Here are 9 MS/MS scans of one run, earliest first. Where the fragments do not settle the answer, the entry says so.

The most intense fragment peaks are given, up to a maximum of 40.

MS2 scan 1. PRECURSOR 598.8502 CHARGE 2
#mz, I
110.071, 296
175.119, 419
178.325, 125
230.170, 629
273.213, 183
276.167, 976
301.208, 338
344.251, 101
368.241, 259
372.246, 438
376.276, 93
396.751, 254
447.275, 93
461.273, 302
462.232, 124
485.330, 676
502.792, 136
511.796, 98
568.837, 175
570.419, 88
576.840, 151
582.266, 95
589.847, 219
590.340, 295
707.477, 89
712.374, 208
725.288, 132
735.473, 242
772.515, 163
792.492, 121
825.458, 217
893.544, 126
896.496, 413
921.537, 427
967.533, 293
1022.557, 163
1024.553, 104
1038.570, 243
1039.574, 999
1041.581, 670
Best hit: (+229.16)-AALLHGETR - 99%
Mods: a TMT 6/10/11-plex tag on the N-terminus
Molecular formula: C49[13C]4H90N15[15N]O15
Mass error: -1.5 ppm
Bond coverage: 7 of 8
Protein: Ribonuclease P protein subunit p30 (RPP30, P78346)
Position in protein: 227-235
Order taken from the database: L4-H5
Peaks accounted for:
immonium H	110.071
y_1	175.119
tag ion	230.170
a_1	273.213
y_2	276.167
b_1	301.208
a_2	344.251
b_5^2	368.241
b_2	372.246
b_6^2	396.751
b_7^2	461.273
y_4	462.232
b_3	485.330
b_8-H2O^2	502.792
b_8^2	511.796
y_5-NH3	582.266
precursor-H2O^2	589.847
precursor-NH3^2	590.340
a_5	707.477
y_6	712.374
b_5	735.473
b_6	792.492
y_7	825.458
a_7	893.544
y_8	896.496
b_7	921.537

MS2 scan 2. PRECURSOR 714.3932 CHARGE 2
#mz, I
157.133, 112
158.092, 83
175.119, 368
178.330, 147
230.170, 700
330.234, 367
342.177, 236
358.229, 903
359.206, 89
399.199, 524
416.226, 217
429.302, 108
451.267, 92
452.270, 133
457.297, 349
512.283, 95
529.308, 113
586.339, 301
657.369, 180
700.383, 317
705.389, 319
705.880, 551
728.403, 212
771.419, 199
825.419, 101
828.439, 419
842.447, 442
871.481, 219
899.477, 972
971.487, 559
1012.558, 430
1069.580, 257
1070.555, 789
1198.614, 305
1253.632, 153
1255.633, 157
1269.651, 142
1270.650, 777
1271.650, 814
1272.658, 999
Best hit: (+229.16)-QVENAGAIGPSR - 99%
Mods: a TMT 6/10/11-plex tag on the N-terminus
Molecular formula: C57[13C]4H103N18[15N]O20
Mass error: -0.9 ppm
Bond coverage: 10 of 11
Protein: Septin-9 (SEPTIN9, Q9UHD8)
Position in protein: 118-129
Order taken from the database: P10-S11
Peaks accounted for:
y_1-NH3	158.092
y_1	175.119
tag ion	230.170
a_1	330.234
y_3-NH3	342.177
b_1	358.229
y_3	359.206
y_4-NH3	399.199
y_4	416.226
a_2	429.302
b_2	457.297
y_5-NH3	512.283
y_5	529.308
b_3	586.339
y_7	657.369
b_4	700.383
precursor-H2O^2	705.389
precursor-NH3^2	705.880
y_8	728.403
b_5	771.419
y_9-NH3	825.419
b_6	828.439
y_9	842.447
a_7	871.481
b_7	899.477
y_10	971.487
b_8	1012.558
b_9	1069.580
y_11	1070.555

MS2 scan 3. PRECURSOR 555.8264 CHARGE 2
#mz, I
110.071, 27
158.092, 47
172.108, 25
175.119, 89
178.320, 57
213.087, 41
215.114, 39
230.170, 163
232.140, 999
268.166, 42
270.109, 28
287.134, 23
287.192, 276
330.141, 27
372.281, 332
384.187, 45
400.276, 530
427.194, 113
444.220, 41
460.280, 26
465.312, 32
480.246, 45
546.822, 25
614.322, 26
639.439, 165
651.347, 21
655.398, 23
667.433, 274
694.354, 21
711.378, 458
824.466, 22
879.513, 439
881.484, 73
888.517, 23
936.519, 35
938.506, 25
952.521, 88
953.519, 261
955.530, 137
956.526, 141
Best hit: (+229.16)-GIPGLPDGR - 99%
Mods: a TMT 6/10/11-plex tag on the N-terminus
Molecular formula: C46[13C]4H84N13[15N]O14
Mass error: -1.2 ppm
Bond coverage: 6 of 8
Protein: Multifunctional protein CAD (CAD, P27708)
Position in protein: 1840-1848
Order taken from the database: G4-L5, P6-D7
Peaks accounted for:
y_1-NH3	158.092
y_1	175.119
int. PD	213.087
y_2-NH3	215.114
tag ion	230.170
y_2	232.140
int. IPG	268.166
int. PDG	270.109
b_1	287.192
y_3-NH3	330.141
a_2	372.281
b_2	400.276
y_4-NH3	427.194
y_4	444.220
int. PGLPD	480.246
precursor-H2O^2	546.822
y_6	614.322
a_5	639.439
b_5	667.433
y_7-NH3	694.354
y_7	711.378
y_8	824.466
b_7	879.513

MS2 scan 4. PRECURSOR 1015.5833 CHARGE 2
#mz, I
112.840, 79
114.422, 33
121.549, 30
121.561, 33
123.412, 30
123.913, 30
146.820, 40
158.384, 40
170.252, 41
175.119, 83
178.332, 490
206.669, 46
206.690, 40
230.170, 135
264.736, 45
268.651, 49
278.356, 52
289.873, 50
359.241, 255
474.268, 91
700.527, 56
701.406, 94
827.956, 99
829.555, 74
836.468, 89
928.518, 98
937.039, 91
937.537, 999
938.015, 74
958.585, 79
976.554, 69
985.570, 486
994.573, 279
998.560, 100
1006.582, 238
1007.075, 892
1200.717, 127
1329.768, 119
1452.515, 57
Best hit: (+229.16)-LK(+229.16)EELEEARDIAR - 99%
Mods: a TMT 6/10/11-plex tag on the N-terminus and a TMT 6/10/11-plex tag on K2
Molecular formula: C82[13C]8H154N22[15N]2O28
Mass error: -2.6 ppm
Bond coverage: 6 of 12
Protein: Eukaryotic translation initiation factor 4 gamma 1 (EIF4G1, Q04637)
Position in protein: 880-892
Order taken from the database: L1-E3, E4-E6, A8-R9, I11-A12
Peaks accounted for:
y_1	175.119
tag ion	230.170
y_3	359.241
y_4	474.268
y_6	701.406
b_10-NH3^2	827.956
b_3	829.555
b_10^2	836.468
precursor-H2O^2	1006.582
precursor-NH3^2	1007.075
b_6	1200.717
b_7	1329.768

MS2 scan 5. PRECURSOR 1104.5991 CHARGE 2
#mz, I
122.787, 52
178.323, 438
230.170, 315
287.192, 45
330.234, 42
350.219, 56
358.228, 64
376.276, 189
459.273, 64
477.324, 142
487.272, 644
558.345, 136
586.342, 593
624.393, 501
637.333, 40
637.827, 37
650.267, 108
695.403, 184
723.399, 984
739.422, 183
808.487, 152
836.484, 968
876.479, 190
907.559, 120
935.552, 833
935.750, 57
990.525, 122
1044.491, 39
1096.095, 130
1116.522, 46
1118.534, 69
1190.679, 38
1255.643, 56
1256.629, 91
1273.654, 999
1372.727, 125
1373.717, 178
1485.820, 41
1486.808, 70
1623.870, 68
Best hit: (+229.16)-GAEVHLVPWNHDFTK(+229.16) - 99%
Mods: a TMT 6/10/11-plex tag on the N-terminus and a TMT 6/10/11-plex tag on K15
Molecular formula: C97[13C]8H156N24[15N]2O26
Mass error: -2.6 ppm
Bond coverage: 13 of 14
Protein: Carbamoyl-phosphate synthase [ammonia], mitochondrial (CPS1, P31327)
Position in protein: 239-253
Order taken from the database: P8-W9
Peaks accounted for:
tag ion	230.170
b_1	287.192
a_2	330.234
int. VHL	350.219
b_2	358.228
y_1	376.276
a_3	459.273
y_2	477.324
b_3	487.272
a_4	558.345
b_4	586.342
y_3	624.393
y_8^2	637.333
int. PWNHD	650.267
a_5	695.403
b_5	723.399
y_4	739.422
a_6	808.487
b_6	836.484
y_5	876.479
a_7	907.559
b_7	935.552
y_6	990.525
precursor-NH3^2	1096.095
y_8-H2O	1255.643
y_8-NH3	1256.629
y_8	1273.654
y_9	1372.727
y_10	1485.820

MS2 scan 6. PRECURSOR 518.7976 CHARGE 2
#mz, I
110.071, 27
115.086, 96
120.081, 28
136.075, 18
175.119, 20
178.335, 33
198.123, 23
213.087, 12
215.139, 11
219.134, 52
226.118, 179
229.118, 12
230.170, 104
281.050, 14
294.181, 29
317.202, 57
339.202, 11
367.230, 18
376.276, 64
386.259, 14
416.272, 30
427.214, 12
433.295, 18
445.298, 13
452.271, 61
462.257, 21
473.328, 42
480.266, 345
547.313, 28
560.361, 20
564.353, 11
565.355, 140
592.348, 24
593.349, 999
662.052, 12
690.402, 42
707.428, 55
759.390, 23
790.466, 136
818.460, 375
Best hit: (+229.16)-SYLPQIS - 95%
Mods: a TMT 6/10/11-plex tag on the N-terminus
Molecular formula: C45[13C]4H78N9[15N]O14
Mass error: +0.3 ppm
Bond coverage: 5 of 6
Protein: MYG1 exonuclease (MYG1, Q9HB07)
Position in protein: 370-376
Order taken from the database: I6-S7
Peaks accounted for:
immonium Y	136.075
int. PQ-CO	198.123
y_2	219.134
int. PQ	226.118
tag ion	230.170
b_1	317.202
int. LPQ	339.202
y_4-NH3	427.214
a_2	452.271
b_2-H2O	462.257
b_2	480.266
a_3	565.355
b_3	593.349
b_4	690.402
a_5	790.466
b_5	818.460

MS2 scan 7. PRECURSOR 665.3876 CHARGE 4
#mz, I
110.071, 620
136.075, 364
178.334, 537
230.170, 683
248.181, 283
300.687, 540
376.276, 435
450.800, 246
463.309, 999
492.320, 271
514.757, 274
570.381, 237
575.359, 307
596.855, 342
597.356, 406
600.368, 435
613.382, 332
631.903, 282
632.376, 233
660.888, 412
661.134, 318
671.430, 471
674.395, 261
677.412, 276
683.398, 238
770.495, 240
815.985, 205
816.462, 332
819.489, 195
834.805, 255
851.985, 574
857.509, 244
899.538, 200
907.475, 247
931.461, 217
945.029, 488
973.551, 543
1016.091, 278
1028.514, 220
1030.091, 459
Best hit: (+229.16)-LLNTVEETTK(+229.16)DVSGLHSK(+229.16) - 99%
Mods: a TMT 6/10/11-plex tag on the N-terminus, a TMT 6/10/11-plex tag on K10 and a TMT 6/10/11-plex tag on K18
Molecular formula: C108[13C]12H203N26[15N]3O37
Mass error: +0.2 ppm
Bond coverage: 12 of 17
Protein: Kinesin-like protein KIF11 (KIF11, P52732)
Position in protein: 499-516
Order taken from the database: L1-N3, T8-D11
Peaks accounted for:
immonium H	110.071
tag ion	230.170
y_3^2	300.687
y_1	376.276
y_2	463.309
b_3	570.381
y_3	600.368
precursor-H2O^4	660.888
precursor-NH3^4	661.134
b_4	671.430
b_5	770.495
y_11^2	815.985
b_11^2	851.985
y_6	857.509
b_6	899.538
b_13^2	945.029
b_14^2	973.551
b_15^2	1030.091

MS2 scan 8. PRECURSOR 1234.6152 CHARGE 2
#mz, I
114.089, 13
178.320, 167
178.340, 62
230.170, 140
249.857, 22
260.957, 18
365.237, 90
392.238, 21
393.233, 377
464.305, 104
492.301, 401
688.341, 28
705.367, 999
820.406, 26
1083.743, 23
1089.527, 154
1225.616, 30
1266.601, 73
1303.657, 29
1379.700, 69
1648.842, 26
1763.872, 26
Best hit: (+229.16)-YVPGSSGSSNTLPTADPFTGAGR - 90%
Mods: a TMT 6/10/11-plex tag on the N-terminus
Molecular formula: C104[13C]4H167N28[15N]O37
Mass error: -1.0 ppm
Bond coverage: 7 of 22
Protein: Phospholipase A-2-activating protein (PLAA, Q9Y263)
Position in protein: 477-499
Order taken from the database: P3-N10, P13-A15, P17-R23
Peaks accounted for:
tag ion	230.170
a_1	365.237
b_1	393.233
a_2	464.305
b_2	492.301
y_7-NH3	688.341
y_7	705.367
y_8	820.406
y_11	1089.527
precursor-H2O^2	1225.616
b_11	1266.601
y_13	1303.657
b_12	1379.700
b_15	1648.842
b_16	1763.872

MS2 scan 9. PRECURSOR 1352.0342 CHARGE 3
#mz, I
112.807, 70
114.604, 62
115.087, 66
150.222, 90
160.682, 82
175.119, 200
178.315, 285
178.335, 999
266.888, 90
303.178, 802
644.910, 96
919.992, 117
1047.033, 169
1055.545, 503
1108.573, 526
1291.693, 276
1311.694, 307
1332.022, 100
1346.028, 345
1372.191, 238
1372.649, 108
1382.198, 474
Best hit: (+229.16)-YAHLSARPADEIAVDRDVPWGVDSLITLAFQDQR - 60%
Peaks accounted for:
y_1	175.119
y_2	303.178
b_15^2	919.992
b_17-NH3^2	1047.033
b_17^2	1055.545
y_19^2	1108.573
y_11	1291.693
b_10	1311.694
precursor-H2O^3	1346.028
y_24^2	1372.191
b_23^2	1382.198

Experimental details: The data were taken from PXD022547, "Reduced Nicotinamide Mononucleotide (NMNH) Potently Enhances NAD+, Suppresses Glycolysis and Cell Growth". Organism(s): Homo sapiens. The sample: material: cultured cells. For digestion, trypsin was used. The instrument in this experiment was Orbitrap Fusion Lumos; ions were fragmented by HCD.